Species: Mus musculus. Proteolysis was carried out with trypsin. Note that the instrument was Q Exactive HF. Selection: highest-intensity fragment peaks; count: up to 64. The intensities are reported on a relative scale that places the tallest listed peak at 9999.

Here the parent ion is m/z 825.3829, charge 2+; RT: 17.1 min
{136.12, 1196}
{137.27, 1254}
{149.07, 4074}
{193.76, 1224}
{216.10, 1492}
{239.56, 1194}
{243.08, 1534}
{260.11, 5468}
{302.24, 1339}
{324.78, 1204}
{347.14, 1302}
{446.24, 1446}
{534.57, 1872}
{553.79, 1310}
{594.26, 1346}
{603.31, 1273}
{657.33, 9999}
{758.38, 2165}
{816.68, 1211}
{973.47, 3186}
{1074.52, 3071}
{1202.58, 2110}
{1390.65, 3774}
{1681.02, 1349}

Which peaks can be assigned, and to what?
657.33 → y6
260.11 → b2
1390.65 → y13
973.47 → y9
1074.52 → y10
758.38 → y7
1202.58 → y11
243.08 → b2-NH3
216.10 → int. QS
446.24 → y4
347.14 → b3

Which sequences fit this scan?
1. MQSTQTTNTPNNANK | almost certain, 99%

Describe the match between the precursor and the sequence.
The mass error is +2.3 ppm, as the calculated m/z is 825.3810.

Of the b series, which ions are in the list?
b2 and b3.

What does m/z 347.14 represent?
m/z: 347.14 | Ion: b3 | Description: the first 3 residues (MQS), charge 1+